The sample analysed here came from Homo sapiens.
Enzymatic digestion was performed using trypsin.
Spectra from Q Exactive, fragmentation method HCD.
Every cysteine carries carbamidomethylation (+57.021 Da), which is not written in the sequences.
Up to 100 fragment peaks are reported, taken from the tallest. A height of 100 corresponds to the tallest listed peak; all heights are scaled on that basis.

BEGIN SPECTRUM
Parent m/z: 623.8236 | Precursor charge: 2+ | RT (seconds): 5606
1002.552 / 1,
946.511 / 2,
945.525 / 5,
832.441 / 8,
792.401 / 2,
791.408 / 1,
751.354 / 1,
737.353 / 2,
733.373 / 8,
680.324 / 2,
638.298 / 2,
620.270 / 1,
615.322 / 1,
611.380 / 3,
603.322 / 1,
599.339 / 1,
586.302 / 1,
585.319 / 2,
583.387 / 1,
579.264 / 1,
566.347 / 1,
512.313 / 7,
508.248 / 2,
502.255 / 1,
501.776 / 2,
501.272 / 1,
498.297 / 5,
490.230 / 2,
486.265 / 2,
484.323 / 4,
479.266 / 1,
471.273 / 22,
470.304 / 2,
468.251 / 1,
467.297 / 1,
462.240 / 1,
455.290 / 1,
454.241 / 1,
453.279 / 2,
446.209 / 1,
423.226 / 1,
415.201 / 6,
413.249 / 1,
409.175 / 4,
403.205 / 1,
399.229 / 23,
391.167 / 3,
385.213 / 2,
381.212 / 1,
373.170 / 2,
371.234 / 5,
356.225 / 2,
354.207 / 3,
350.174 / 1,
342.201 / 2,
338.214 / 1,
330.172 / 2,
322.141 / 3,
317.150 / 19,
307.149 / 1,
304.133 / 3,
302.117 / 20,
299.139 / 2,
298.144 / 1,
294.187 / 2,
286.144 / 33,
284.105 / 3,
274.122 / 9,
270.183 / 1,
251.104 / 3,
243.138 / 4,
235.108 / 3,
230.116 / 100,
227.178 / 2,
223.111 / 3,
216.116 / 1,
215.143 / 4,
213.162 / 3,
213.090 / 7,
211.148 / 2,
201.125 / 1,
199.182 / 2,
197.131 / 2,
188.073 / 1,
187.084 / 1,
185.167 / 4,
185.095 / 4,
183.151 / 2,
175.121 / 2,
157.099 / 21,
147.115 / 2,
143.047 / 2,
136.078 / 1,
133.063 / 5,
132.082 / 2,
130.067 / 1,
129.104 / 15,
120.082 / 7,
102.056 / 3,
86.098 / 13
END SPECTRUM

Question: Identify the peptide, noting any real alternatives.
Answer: DWLVFDPAQR, high, 99%

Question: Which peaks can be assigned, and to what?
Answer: Imm-L/I (86.098), Imm-F (120.082), y1 (175.121), a2 (274.122), b2-H2O (284.105), b2 (302.117), b3 (415.201), y4-NH3 (454.241), y4 (471.273), y5 (586.302), y6 (733.373), y7 (832.441), y8 (945.525)

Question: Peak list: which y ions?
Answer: y1, y4, y5, y6, y7 and y8.